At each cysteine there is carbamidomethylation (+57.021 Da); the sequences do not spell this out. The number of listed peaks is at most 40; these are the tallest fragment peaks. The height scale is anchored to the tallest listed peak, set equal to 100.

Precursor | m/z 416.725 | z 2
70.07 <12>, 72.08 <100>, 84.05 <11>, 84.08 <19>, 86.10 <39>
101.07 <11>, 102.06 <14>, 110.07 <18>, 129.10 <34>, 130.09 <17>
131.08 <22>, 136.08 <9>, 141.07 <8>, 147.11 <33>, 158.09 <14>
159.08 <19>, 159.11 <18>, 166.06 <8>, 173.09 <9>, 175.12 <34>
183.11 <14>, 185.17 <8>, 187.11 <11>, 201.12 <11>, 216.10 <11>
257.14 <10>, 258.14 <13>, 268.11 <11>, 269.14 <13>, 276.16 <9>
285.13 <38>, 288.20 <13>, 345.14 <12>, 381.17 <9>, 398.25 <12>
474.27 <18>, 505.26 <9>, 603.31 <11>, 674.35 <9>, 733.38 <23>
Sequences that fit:
1. VSQELEK | probable, 95%
Mods: none | Cleavages seen: 4 of 6 | Organism: Caenorhabditis elegans | Measured neutral mass: 831.435 Da | Order not fixed by the main ion series: Q3-L5
Interpreted peaks: 72.08 Imm-V, 84.05 Imm-E-18, 84.08 Imm-K-17, 86.10 Imm-L/I, 101.07 Imm-Q, 102.06 Imm-E, 129.10 y1-18, 130.09 y1-17, 147.11 y1, 159.11 a2, 187.11 b2, 258.14 y2-18, 276.16 y2, 345.14 int SQE, 733.38 y6

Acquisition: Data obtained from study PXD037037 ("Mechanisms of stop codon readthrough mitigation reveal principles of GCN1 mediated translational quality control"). Organisms in this study: Caenorhabditis elegans and Homo sapiens. Proteolysis was carried out with trypsin. Instrument used: Q Exactive HF. Fragmentation used: HCD.